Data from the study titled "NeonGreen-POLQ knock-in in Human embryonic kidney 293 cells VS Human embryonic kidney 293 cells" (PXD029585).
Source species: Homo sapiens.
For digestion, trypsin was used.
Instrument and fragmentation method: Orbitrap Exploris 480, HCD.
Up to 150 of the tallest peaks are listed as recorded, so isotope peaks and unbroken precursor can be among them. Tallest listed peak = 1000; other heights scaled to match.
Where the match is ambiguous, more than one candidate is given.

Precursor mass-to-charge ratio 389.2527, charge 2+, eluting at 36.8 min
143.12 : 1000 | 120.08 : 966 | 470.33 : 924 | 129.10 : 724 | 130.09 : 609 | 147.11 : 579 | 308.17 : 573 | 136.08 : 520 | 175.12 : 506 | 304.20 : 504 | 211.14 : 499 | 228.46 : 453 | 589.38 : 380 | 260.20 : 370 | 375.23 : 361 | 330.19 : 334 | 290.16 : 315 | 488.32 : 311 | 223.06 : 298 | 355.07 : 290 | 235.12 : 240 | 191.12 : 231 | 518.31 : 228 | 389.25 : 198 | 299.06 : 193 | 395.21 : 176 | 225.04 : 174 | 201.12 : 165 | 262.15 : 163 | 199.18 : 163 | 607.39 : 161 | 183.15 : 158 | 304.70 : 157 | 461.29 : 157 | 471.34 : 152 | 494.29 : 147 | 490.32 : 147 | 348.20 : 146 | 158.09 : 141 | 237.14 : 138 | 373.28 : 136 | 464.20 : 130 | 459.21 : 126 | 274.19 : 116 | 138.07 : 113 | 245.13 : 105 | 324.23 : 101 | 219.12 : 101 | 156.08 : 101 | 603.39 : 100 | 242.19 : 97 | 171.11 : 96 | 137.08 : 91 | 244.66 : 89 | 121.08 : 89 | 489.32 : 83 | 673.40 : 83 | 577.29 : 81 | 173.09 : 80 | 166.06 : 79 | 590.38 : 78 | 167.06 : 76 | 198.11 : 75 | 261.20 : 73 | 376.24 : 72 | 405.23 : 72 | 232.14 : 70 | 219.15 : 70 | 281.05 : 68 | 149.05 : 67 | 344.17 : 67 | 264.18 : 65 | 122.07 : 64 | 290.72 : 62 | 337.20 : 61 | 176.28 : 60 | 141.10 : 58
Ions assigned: [(129.10, "y1-H2O"), (130.09, "y1-NH3"), (147.11, "y1"), (235.12, "b2"), (242.19, "y2-H2O"), (260.20, "y2"), (261.20, "y2 isotope"), (373.28, "y3"), (389.25, "precursor²⁺"), (405.23, "b4"), (490.32, "a5"), (518.31, "b5")]
Peptide call: HPGLILK (80%)
Measured neutral mass: 776.491 Da